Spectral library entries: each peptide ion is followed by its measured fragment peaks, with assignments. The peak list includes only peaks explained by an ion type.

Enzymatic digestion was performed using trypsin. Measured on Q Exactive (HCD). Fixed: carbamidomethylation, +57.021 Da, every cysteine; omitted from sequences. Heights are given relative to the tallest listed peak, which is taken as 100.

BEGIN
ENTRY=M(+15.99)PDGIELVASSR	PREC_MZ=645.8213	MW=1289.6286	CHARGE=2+
peak,m/z,height,Ion
1,175.1188,35,y1
2,181.0966,22,b2-CH4SO
3,245.0967,18,b2
4,300.1549,20,int. GIE
5,413.2389,23,int. GIEL
6,420.2204,46,y4
7,519.2894,40,y5
8,572.3050,22,y11^2+
9,613.8218,100,prec-CH4SO^2+
10,632.3725,22,y6
11,636.8169,60,prec-H2O^2+
12,761.4153,61,y7
13,931.5190,43,y9
14,1046.5470,36,y10
END
Estimated probability: 0.99

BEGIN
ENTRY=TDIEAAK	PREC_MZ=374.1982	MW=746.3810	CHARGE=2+
peak,m/z,height,Ion
1,74.0608,81,a1
2,84.0450,26,imm(E-H2O)
3,84.0814,31,imm(K-NH3)
4,86.0970,81,imm(L/I)
5,129.1022,100,y1-H2O
6,130.0863,12,y1-NH3
7,147.1127,34,y1
8,189.0869,38,a2
9,200.1393,47,y2-H2O
10,201.1226,14,y2-NH3
11,217.0819,36,b2
12,218.1497,17,y2
13,243.1333,10,int. IE
14,289.1861,32,y3
15,400.2190,11,y4-H2O
16,418.2293,27,y4
17,531.3124,46,y5
18,646.3401,23,y6
END
Estimated probability: 0.99

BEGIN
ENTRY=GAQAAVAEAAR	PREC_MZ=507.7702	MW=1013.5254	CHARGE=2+
peak,m/z,height,Ion
1,72.0815,18,imm(V)
2,84.0451,30,imm(E-H2O)
3,101.0714,100,a2
4,102.0554,23,imm(E)
5,129.0660,30,b2
6,175.1189,22,y1
7,200.1026,16,int. AQ
8,257.1238,41,b3
9,311.1341,11,b4-NH3
10,317.1940,13,y3
11,328.1613,19,b4
12,399.1973,12,b5
13,434.7356,27,y9-H2O^2+
14,446.2364,19,y4
15,517.2718,61,y5
16,616.3407,54,y6
17,687.3766,62,y7
18,758.4144,55,y8
END
Estimated probability: 0.99

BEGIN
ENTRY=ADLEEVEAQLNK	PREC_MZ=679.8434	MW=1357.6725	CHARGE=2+
peak,m/z,height,Ion
1,129.1020,8,y1-H2O
2,187.0712,9,b2
3,261.1555,13,y2
4,300.1552,13,b3
5,374.2392,10,y3
6,429.1961,9,b4
7,558.2383,7,b5
8,573.3342,15,y5
9,702.3775,27,y6
10,801.4453,23,y7
11,912.4717,6,y8-H2O
12,930.4885,100,y8
13,1059.5314,22,y9
END
Estimated probability: 0.99

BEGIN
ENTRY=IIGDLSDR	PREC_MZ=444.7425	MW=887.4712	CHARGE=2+
peak,m/z,height,Ion
1,86.0970,100,imm(L/I)
2,88.0399,3,imm(D)
3,158.0925,6,y1-NH3
4,175.1188,16,y1
5,199.1805,32,a2
6,227.1756,6,b2
7,237.1232,3,y4-NH3^2+
8,490.2610,8,y4
9,662.3095,37,y6
10,775.3875,5,y7
END
Estimated probability: 0.95

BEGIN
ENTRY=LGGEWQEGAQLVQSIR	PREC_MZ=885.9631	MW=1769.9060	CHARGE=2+
peak,m/z,height,Ion
1,159.0920,22,imm(W)
2,175.1191,42,y1
3,242.1501,17,int. QL
4,244.0930,17,int. GGE
5,357.1783,24,b4
6,375.2364,31,y3
7,503.2929,65,y4
8,543.2561,27,b5
9,602.3613,40,y5
10,715.4467,34,y6
11,800.3635,22,b7
12,843.5074,39,y7
13,877.4528,18,prec-NH3^2+
14,971.5644,100,y9
15,1100.6075,87,y10
16,1228.6659,63,y11
17,1414.7501,20,y12
END
Estimated probability: 0.99